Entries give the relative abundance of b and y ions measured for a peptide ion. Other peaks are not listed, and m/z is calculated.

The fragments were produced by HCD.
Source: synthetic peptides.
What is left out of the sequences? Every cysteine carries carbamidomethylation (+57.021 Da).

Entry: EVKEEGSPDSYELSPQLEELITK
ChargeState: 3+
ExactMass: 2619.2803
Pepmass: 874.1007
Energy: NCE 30
moz: [147.113,229.118,248.160,357.213,361.245,474.329,486.256,529.735,535.808,579.324,603.371,611.267,615.298,672.320,675.788,732.414,759.352,775.846,825.435,845.498,971.432,973.556,1058.464,1070.609,1157.641,1221.527,1270.725,1350.570,1399.768,1463.654,1550.686]
intensity: [3.7,3.2,15.0,1.4,6.8,6.1,3.3,2.0,69.5,11.6,8.7,2.5,5.2,1.8,9.6,13.6,9.8,4.5,1.2,17.9,4.5,6.3,11.5,100.0,47.7,6.3,18.9,17.0,5.1,5.1,4.5]
label: ["y1","b2","y2","b3","y3","y4","b4","b10^2","y9^2","y10^2","y5","b11^2","b5","b6","b12^2","y6","b7","b14^2","y14^2","y7","b9","y8","b10","y9","y10","b11","y11","b12","y12","b13","b14"]

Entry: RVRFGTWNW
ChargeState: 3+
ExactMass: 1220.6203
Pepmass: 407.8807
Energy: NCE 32
moz: [205.097,206.643,256.177,308.688,359.211,452.251,509.272,717.415,903.495]
intensity: [21.5,6.1,2.4,5.2,21.1,17.7,100.0,3.2,1.5]
label: ["y1","b3^2","b2","b5^2","b6^2","b7^2","b8^2","b6","b7"]

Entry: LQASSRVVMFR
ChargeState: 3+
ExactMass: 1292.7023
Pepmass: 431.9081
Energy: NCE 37
moz: [175.119,227.118,242.150,322.187,326.186,404.237,447.753,453.228,491.269,526.787,552.296,590.816,651.365]
intensity: [72.5,13.5,13.6,17.2,2.7,6.6,9.9,26.3,24.8,100.0,43.4,48.0,41.5]
label: ["y1","y3^2","b2","y2","y5^2","y6^2","y7^2","y3","y8^2","y9^2","y4","y10^2","y5"]

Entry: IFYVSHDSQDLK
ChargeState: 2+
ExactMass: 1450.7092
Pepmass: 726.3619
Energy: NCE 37
moz: [147.113,260.197,261.160,375.224,421.704,424.223,465.220,503.282,514.754,590.314,669.820,705.341,842.400,862.409,929.432,1028.501,1191.564,1338.632]
intensity: [71.3,44.8,100.0,8.5,8.0,24.7,8.7,6.4,7.0,33.3,3.7,38.9,25.7,3.7,54.2,22.0,21.9,5.0]
label: ["y1","y2","b2","y3","y7^2","b3","y8^2","y4","y9^2","y5","y11^2","y6","y7","b7","y8","y9","y10","y11"]

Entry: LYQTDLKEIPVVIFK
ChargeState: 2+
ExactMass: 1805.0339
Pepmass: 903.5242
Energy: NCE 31
moz: [147.113,277.155,294.181,405.213,407.265,506.334,601.327,621.288,650.861,700.395,702.455,765.451,815.539,846.982,944.582,991.509,1072.677,1104.594,1185.760,1300.715,1399.783,1401.835]
intensity: [85.7,20.8,100.0,27.1,37.9,14.5,21.2,28.9,15.6,21.5,78.1,29.7,15.9,27.9,38.9,49.2,39.7,67.1,23.6,35.2,39.6,27.1]
label: ["y1","b2","y2","b3","y3","y4","b10^2","b5","b11^2","b12^2","y6","y13^2","y7","y14^2","y8","b8","y9","b9","y10","b11","b12","y12"]

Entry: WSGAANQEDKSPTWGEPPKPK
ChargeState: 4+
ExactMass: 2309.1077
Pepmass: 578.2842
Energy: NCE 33
moz: [147.113,244.166,274.119,283.687,331.140,372.261,376.719,402.177,469.313,469.758,473.214,544.244,566.366,568.809,575.293,587.257,613.307,686.810,695.409,733.886,752.430,779.850,798.407,862.436,919.458,938.509,954.976,1039.557,1136.610]
intensity: [6.4,24.4,8.2,39.5,0.8,3.2,1.3,3.6,16.7,4.2,3.6,1.6,100.0,4.5,1.9,1.7,2.6,1.9,4.9,3.3,26.0,1.5,4.0,2.6,3.3,9.5,1.3,1.9,2.4]
label: ["y1","y2","b2","y5^2","b3","y3","y7^2","b4","y4","y8^2","b5","b10^2","y5","y10^2","y15^3","b6","y16^3","b13^2","y6","y13^2","y7","b14^2","y14^2","y15^2","y16^2","y8","y17^2","y9","y10"]

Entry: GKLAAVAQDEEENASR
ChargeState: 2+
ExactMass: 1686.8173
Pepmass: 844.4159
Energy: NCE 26
moz: [186.124,299.208,370.245,441.282,540.350,576.274,611.388,705.316,739.446,751.858,834.359,949.386,1077.444,1148.481,1247.550,1318.587,1389.624,1502.708]
intensity: [13.6,4.3,25.6,27.5,59.2,4.8,29.3,5.4,13.6,5.4,6.9,29.2,49.6,100.0,52.4,33.8,20.4,7.2]
label: ["b2","b3","b4","b5","b6","y5","b7","y6","b8","y14^2","y7","y8","y9","y10","y11","y12","y13","y14"]

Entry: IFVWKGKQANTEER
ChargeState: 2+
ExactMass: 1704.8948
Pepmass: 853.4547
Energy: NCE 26
moz: [175.119,261.160,304.162,360.228,433.204,534.252,546.307,580.805,648.295,673.844,719.332,723.378,731.424,796.913,847.390,859.519,975.485,987.577,1032.507,1058.615,1160.602,1346.681,1402.748,1445.750,1531.790]
intensity: [8.3,35.0,15.5,35.7,3.2,2.9,15.2,22.2,5.5,54.2,10.4,45.1,3.8,21.8,22.2,4.4,10.3,5.4,100.0,2.7,34.9,16.6,6.2,2.7,3.9]
label: ["y1","b2","y2","b3","y3","y4","b4","y10^2","y5","y11^2","y6","y12^2","b6","y13^2","y7","b7","y8","b8","y9","b9","y10","y11","b12","y12","b13"]

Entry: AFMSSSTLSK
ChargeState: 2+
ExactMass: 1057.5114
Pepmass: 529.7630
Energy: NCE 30
moz: [147.113,219.113,234.145,347.229,350.153,420.710,437.185,448.277,494.244,535.309,622.341,709.373,840.413,987.482]
intensity: [6.5,44.5,10.1,6.7,3.0,4.1,0.8,3.2,1.0,7.0,20.2,75.2,100.0,4.4]
label: ["y1","b2","y2","y3","b3","y8^2","b4","y4","y9^2","y5","y6","y7","y8","y9"]

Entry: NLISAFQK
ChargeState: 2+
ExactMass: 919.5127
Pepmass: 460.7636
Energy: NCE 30
moz: [147.113,228.134,275.171,341.218,403.742,422.240,493.277,580.309,693.393,806.477]
intensity: [11.0,49.0,14.9,15.1,0.7,16.9,13.6,83.7,100.0,3.6]
label: ["y1","b2","y2","b3","y7^2","y3","y4","y5","y6","y7"]

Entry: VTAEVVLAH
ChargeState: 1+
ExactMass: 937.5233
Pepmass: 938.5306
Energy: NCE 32
moz: [156.077,201.123,227.114,272.160,340.198,401.203,439.266,500.271,538.335,599.340,667.377,712.424,738.414,783.461,839.462]
intensity: [58.4,8.1,45.4,5.7,46.7,90.3,26.1,100.0,8.3,38.0,3.4,12.3,3.2,5.7,1.8]
label: ["y1","b2","y2","b3","y3","b4","y4","b5","y5","b6","y6","b7","y7","b8","y8"]

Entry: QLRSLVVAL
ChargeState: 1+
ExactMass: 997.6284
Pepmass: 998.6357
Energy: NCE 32
moz: [242.150,398.251,485.283,598.367,697.436,757.493,796.504,867.541]
intensity: [19.3,83.4,31.1,25.3,48.4,23.7,52.1,100.0]
label: ["b2","b3","b4","b5","b6","y7","b7","b8"]

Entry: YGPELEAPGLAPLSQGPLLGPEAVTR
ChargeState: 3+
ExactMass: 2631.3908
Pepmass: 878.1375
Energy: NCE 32
moz: [175.119,221.092,276.167,318.145,336.687,375.235,421.740,446.272,447.187,526.809,555.319,560.271,575.315,619.349,662.865,672.367,689.314,719.407,729.389,760.351,767.933,803.452,842.473,857.404,914.425,937.031,955.557,1027.510,1052.610,1098.547,1109.631,1237.690,1308.683,1324.722,1395.715,1437.806,1523.774,1534.859,1580.796]
intensity: [3.9,0.4,4.4,0.6,2.7,2.1,0.9,7.0,3.7,7.6,2.6,3.4,1.4,0.8,0.5,21.0,5.5,0.6,100.0,12.4,7.7,2.9,23.7,1.1,3.4,3.3,3.8,7.9,25.8,21.3,23.9,4.6,2.7,6.2,0.7,0.9,1.3,3.9,2.3]
label: ["y1","b2","y2","b3","y6^2","y3","y8^2","y4","b4","y10^2","y11^2","b5","y5","y12^2","y13^2","y6","b6","y14^2","y7","b7","y15^2","y16^2","y8","b8","b9","y19^2","y9","b10","y10","b11","y11","y12","b13","y13","b14","y14","b15","y15","b16"]

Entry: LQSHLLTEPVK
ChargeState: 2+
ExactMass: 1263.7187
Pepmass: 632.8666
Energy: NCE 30
moz: [147.113,242.150,246.181,329.182,343.234,461.753,466.241,468.779,472.277,510.280,512.295,573.324,576.325,579.325,686.408,692.409,793.457,799.492,922.499,936.551,1023.583,1118.620]
intensity: [56.3,54.3,4.2,12.1,60.5,3.3,15.5,32.1,4.2,9.0,60.4,20.5,27.7,26.3,48.7,16.7,7.6,47.4,40.0,31.6,100.0,14.3]
label: ["y1","b2","y2","b3","y3","b8^2","b4","y8^2","y4","b9^2","y9^2","y5","y10^2","b5","y6","b6","b7","y7","b8","y8","y9","b10"]